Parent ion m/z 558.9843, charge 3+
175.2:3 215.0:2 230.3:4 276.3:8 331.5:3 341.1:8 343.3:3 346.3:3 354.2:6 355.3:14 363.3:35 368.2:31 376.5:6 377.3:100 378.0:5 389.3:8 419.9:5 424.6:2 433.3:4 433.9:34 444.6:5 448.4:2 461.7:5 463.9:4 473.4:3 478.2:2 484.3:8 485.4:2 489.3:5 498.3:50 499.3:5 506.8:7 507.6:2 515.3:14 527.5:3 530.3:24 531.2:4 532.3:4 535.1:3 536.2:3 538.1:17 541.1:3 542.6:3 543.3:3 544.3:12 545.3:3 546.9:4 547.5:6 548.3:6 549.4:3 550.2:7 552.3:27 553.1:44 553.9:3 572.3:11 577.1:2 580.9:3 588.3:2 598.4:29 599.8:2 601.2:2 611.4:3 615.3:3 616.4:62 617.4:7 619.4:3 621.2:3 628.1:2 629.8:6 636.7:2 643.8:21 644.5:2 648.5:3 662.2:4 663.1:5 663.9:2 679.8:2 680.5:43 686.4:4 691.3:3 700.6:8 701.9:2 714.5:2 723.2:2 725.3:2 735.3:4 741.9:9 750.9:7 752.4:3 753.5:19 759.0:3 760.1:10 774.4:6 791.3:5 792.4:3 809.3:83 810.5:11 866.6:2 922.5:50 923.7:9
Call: [+229.1629]-TIATHLEQYLTR, 99%
Modifications: a TMT 6/10/11-plex tag on the N-terminus | Elemental formula: C72[13C]4H124N19[15N]O22 | Taxon: Paratrimastix pyriformis | Measured neutral mass: 1673.931 Da | Order not fixed by the main ion series: T1-A3
Peak annotations: {"y1": 175.2, "y2": 276.3, "b5 2+": 377.3, "y3": 389.3, "b6 2+": 433.9, "b7 2+": 498.3, "b3": 515.3, "y8 2+": 530.3, "y4": 552.3, "precursor-H2O 3+": 553.1, "b4-H2O": 598.4, "b4 or y10 2+": 616.4, "b9 2+": 643.8, "y5": 680.5, "b10 2+": 700.6, "b11-H2O 2+": 741.9, "b5": 753.5, "y6": 809.3, "y6 isotope": 810.5, "b6": 866.6, "y7": 922.5, "y7 isotope": 923.7}

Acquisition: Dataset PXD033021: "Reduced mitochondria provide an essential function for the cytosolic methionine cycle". Biological source: Paratrimastix pyriformis. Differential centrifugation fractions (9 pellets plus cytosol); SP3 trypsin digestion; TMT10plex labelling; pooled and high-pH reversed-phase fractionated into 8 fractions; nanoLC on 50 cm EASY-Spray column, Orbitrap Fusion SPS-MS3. The sample: material: cells; tmt channels: differential centrifugation subcellular fractions (LOPIT). Proteolytic enzyme: trypsin. Mass spectrometer Orbitrap Fusion, fragmentation CID. The fragment scans are low resolution (about ±0.5 m/z).